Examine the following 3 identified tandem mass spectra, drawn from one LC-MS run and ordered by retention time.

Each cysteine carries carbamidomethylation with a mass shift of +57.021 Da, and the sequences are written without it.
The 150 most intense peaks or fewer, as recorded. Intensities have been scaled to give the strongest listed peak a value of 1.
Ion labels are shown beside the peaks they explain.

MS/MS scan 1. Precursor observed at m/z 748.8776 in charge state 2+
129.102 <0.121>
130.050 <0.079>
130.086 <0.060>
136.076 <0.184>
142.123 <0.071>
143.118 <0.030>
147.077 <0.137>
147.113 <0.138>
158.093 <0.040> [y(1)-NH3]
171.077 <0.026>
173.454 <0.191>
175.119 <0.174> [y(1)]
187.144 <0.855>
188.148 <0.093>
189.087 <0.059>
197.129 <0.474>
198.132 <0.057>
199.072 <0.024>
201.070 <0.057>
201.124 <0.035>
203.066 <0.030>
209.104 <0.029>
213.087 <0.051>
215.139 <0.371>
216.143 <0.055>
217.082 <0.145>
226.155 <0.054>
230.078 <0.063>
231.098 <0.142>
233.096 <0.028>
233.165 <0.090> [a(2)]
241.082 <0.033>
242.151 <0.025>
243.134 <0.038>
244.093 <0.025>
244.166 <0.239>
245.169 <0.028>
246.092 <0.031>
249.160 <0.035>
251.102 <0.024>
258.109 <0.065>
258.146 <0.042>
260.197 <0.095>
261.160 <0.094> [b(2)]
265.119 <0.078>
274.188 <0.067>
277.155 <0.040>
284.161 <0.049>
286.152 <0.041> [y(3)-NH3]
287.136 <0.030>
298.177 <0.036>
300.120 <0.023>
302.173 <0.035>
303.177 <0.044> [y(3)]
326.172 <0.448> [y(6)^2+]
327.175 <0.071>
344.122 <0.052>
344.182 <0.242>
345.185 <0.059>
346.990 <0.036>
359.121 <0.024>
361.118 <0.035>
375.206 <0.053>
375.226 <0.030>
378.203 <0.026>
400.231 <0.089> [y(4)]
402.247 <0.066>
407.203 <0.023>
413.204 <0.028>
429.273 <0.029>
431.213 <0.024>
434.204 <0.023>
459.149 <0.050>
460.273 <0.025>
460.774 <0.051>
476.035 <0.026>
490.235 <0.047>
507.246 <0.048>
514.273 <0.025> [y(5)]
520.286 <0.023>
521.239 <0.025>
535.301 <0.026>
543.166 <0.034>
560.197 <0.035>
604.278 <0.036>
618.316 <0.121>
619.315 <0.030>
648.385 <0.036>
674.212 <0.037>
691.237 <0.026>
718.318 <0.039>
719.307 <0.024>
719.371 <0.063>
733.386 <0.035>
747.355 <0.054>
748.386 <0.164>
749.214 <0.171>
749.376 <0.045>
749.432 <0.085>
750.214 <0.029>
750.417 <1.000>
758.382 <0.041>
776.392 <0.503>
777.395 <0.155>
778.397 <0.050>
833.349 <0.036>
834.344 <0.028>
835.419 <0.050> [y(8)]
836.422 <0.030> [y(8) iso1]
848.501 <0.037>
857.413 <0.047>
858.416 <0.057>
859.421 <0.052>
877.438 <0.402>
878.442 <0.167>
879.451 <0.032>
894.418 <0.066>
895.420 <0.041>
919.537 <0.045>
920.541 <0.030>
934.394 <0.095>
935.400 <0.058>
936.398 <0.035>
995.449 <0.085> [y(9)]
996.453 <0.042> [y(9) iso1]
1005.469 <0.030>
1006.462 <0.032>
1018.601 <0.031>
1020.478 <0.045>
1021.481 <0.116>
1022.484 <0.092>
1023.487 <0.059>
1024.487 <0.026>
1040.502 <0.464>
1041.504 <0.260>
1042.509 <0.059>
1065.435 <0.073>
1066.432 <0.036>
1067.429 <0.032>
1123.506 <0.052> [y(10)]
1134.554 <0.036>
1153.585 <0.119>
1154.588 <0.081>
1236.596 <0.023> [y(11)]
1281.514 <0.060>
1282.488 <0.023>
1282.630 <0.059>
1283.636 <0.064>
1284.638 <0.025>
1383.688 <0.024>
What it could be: {"LFIQCSPHNPAGR": "90%"}
Chemical formula: C65H101N21O18S
Calculated mass: 1495.7354 Da
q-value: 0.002
Protein's organism: Fusobacterium nucleatum
Residues the ladder does not order: L1-F2, S6-P7, A11-G12

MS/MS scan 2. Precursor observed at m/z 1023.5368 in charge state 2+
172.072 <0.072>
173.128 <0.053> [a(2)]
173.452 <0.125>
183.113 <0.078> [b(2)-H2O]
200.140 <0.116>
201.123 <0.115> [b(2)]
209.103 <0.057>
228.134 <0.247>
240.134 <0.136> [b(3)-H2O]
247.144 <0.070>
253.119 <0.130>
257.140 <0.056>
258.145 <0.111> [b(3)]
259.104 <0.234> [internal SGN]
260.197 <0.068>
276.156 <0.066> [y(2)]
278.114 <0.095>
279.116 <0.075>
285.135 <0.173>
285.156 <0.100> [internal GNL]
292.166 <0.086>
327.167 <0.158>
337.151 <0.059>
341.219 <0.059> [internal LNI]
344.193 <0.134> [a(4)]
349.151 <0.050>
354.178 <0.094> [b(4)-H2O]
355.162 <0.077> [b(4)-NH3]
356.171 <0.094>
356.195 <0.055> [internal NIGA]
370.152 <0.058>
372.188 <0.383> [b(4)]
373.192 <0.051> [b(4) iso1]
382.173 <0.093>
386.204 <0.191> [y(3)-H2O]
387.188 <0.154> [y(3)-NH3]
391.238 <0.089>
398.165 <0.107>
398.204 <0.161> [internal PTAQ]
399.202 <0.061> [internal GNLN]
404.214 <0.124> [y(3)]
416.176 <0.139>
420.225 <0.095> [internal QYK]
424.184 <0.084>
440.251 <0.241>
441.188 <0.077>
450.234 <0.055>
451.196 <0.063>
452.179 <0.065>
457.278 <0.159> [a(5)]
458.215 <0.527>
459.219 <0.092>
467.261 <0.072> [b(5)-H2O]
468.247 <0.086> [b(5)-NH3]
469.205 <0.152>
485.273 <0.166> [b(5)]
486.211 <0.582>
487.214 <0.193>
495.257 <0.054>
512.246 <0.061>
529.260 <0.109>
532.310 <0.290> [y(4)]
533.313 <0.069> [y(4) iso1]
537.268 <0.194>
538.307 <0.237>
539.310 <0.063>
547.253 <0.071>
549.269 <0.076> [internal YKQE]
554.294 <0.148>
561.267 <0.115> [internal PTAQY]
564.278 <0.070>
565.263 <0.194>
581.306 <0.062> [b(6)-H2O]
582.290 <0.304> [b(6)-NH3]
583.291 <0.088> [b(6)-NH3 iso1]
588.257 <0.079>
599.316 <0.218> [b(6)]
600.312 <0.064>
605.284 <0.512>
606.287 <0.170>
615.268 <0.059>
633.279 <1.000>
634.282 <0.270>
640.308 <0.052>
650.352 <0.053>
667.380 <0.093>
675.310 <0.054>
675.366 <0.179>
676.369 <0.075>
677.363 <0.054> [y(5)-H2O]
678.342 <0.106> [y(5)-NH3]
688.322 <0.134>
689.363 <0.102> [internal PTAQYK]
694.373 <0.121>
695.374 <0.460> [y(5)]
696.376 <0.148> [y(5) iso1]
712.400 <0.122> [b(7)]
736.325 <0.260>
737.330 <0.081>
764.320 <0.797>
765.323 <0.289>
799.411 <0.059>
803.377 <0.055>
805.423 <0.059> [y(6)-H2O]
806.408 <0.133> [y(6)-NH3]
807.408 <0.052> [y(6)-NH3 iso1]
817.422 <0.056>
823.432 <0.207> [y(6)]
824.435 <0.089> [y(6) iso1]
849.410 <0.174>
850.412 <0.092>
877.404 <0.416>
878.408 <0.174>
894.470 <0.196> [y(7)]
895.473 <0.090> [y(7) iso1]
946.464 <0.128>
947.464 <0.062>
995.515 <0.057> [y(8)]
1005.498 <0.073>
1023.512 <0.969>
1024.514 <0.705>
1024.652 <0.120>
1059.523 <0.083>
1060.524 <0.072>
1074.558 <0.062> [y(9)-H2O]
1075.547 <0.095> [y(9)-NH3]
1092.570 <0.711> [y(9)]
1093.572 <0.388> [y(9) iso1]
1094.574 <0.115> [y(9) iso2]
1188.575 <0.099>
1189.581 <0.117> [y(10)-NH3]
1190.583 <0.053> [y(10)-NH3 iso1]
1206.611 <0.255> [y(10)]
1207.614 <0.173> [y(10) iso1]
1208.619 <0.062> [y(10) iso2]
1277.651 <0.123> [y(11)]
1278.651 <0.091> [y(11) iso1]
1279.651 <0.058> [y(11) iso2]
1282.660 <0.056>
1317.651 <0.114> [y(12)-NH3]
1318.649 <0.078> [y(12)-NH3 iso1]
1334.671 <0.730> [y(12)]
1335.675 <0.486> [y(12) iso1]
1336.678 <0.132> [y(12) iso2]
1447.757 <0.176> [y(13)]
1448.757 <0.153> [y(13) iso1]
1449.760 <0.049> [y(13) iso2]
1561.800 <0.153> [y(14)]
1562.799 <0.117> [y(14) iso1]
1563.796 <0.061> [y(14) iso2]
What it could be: {"LSGNLNIGANPTAQYKQEK": "99%"}
Chemical formula: C88H144N26O30
Calculated mass: 2045.0542 Da
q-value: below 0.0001
Protein's organism: Fusobacterium nucleatum
Residues the ladder does not order: L1-S2, E18-K19

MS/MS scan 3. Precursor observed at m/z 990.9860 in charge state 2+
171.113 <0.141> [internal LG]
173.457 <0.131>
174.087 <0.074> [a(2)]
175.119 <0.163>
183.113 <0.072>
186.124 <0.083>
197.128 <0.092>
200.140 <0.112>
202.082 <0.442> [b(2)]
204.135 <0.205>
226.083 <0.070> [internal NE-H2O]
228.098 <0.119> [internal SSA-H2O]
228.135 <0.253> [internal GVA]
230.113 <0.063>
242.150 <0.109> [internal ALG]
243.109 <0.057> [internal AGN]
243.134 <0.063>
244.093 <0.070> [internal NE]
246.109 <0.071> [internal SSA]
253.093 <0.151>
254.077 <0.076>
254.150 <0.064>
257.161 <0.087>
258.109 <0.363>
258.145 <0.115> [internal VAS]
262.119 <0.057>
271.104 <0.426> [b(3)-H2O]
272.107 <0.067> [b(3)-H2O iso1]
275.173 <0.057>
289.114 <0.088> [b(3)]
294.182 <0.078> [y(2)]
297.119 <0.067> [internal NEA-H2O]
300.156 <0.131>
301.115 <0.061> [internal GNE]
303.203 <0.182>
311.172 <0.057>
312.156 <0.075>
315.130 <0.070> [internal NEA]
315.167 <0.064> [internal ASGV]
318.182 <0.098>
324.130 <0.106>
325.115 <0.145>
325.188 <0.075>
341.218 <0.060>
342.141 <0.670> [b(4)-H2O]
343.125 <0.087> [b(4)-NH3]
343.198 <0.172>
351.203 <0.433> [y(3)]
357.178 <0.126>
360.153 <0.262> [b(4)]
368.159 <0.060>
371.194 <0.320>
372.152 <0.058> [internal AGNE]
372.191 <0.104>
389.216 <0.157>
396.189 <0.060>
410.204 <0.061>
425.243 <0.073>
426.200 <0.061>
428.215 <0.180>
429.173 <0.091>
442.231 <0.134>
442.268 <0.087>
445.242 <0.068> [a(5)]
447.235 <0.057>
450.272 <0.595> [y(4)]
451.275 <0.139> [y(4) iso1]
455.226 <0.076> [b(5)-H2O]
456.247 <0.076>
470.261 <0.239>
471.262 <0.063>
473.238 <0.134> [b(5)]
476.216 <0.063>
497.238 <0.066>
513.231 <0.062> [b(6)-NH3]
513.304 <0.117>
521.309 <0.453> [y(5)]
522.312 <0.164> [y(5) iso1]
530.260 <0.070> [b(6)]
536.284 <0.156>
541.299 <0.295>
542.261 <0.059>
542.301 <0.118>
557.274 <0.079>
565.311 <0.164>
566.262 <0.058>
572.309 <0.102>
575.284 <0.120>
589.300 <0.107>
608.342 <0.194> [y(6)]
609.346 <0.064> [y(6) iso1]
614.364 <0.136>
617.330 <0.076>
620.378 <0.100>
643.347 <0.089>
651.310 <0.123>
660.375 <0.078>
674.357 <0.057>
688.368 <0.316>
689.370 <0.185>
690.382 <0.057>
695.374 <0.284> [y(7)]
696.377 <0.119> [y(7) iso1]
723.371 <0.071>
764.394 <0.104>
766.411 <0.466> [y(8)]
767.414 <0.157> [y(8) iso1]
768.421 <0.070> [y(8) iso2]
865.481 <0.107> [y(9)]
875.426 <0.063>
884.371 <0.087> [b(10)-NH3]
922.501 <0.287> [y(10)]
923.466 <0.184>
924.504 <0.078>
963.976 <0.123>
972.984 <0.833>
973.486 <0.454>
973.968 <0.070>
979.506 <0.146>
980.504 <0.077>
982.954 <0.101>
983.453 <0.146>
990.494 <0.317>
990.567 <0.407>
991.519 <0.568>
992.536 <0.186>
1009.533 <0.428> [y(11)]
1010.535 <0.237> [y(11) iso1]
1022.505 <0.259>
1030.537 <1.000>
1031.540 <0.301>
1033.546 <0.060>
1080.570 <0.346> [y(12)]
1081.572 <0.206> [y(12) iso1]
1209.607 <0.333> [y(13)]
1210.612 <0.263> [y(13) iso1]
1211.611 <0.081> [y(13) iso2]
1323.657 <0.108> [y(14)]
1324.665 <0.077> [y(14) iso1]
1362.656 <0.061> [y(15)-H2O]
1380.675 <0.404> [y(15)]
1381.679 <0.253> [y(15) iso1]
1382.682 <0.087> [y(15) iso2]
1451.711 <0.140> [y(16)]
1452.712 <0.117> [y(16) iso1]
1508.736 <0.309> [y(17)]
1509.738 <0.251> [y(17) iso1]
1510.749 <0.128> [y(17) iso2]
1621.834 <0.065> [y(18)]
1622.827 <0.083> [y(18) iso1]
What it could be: {"NSSALGAGNEASGVASSAVGFK": "99%"}
Chemical formula: C82H133N25O32
Calculated mass: 1979.9548 Da
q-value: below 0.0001
Protein's organism: Fusobacterium nucleatum
Residues the ladder does not order: N1-S2, F21-K22

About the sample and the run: Source organism: Fusobacterium nucleatum subsp. nucleatum ATCC 23726. Recorded for this sample: strain: ATCC 23726; material: cells; genome: NZ_CP028109.1. Proteolytic enzyme: trypsin. Tandem mass spectra were obtained on Orbitrap Fusion by means of HCD fragmentation.